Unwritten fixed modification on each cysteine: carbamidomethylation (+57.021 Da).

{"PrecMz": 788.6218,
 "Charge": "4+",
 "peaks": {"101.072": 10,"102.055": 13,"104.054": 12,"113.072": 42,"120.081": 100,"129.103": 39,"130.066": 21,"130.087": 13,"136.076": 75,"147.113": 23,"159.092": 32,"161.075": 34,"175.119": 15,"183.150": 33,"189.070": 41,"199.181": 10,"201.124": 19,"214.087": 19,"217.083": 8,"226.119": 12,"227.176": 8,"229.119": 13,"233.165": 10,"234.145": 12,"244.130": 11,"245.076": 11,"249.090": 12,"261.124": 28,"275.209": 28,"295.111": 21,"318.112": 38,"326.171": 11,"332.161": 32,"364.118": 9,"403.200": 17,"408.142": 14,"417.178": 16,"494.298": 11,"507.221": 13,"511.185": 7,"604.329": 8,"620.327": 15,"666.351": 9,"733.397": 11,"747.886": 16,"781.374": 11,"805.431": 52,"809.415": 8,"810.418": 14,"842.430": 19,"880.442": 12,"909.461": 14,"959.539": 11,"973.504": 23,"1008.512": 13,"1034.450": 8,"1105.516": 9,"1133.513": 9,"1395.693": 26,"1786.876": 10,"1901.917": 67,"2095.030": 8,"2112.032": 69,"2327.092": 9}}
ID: GMEVLFM[Oxidation]TDPIDEYVMQQVKDFEDKK
Match probability: 99%
Formula: C139H215N31O46S3 | Mass error: -0.6 ppm | Cleavages seen: 13 of 25 | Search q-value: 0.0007 | Organism: Trypanosoma brucei
Matched peaks:
immonium Q: 101.072
immonium E: 102.055
immonium M: 104.054
immonium F: 120.081
y_1-H2O: 129.103
y_1-NH3: 130.087
immonium Y: 136.076
y_1: 147.113
a_2: 161.075
b_2: 189.070
internal EV-CO: 201.124
internal TD: 217.083
internal EV: 229.119
internal KD: 244.130
internal DE: 245.076
internal M[Oxidation]T: 249.090
y_2: 275.209
internal FM[Oxidation]: 295.111
b_3: 318.112
internal DPI: 326.171
internal M[Oxidation]TD: 364.118
internal DEY: 408.142
b_4: 417.178
internal FM[Oxidation]TD: 511.185
y_5: 666.351
y_12 2+: 747.886
y_6: 781.374
y_7: 909.461
y_18-NH3 2+: 1105.516
y_11: 1395.693
y_14: 1786.876
y_15: 1901.917
y_17-NH3: 2095.030
y_17: 2112.032

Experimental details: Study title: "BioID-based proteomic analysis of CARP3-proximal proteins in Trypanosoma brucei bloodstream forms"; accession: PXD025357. Sample origin: Trypanosoma brucei. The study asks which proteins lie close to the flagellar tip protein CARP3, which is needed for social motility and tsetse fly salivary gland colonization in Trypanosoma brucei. BioID streptavidin enrichment; short SDS-PAGE single band, reduction, alkylation, in-gel trypsin digest; nanoLC C18 108 min gradient on Q Exactive, positive mode, top-12 data-dependent HCD. Sample conditions: material: cells; time: bloodstream form. Enzyme used for proteolysis: trypsin. Acquisition was done on Q Exactive. Note that fragments of known charge are reported as if singly charged.